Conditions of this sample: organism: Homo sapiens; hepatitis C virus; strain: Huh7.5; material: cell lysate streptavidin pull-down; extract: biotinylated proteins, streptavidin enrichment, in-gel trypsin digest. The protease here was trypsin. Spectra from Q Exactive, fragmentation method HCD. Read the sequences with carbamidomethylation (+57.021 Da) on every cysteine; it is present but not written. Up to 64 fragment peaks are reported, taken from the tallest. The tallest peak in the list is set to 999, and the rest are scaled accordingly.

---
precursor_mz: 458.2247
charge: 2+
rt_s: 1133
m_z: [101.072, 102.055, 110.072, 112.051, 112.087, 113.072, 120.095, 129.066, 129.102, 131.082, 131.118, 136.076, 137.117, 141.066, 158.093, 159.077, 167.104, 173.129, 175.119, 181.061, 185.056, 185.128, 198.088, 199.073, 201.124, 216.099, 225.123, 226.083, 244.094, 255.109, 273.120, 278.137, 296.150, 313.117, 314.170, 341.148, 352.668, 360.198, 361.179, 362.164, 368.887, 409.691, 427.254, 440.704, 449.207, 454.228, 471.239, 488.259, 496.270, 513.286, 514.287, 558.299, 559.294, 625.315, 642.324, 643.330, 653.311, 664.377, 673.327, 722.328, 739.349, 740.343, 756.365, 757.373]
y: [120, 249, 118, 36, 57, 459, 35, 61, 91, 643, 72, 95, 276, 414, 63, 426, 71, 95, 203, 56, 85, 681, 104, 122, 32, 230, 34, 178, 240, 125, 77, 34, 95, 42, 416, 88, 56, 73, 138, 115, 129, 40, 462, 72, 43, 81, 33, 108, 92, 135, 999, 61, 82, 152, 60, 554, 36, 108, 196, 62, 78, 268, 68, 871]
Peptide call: GTNESLER(+10) - firm
Molecular formula: C29[13C]6H60N8[15N]4O16 | Calculated mass: 914.4333 Da | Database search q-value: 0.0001 | Observed mass: 914.435 Da
Fragment matches: y1 at 185.128; y2 at 314.170; y3 at 427.254; y4 at 514.287; y5 at 643.330; y6 at 757.373; b2 at 159.077; b3 at 273.120; y5-18 at 625.315; y6-17 at 740.343; b2-18 at 141.066; b3-18 at 255.109; a2 at 131.082; int(SL-28) at 173.129; int(TN-18) at 198.088; int(SL) at 201.124; int(TN) at 216.099; int(NE-18) at 226.083; int(NE) at 244.094; E immonium at 102.055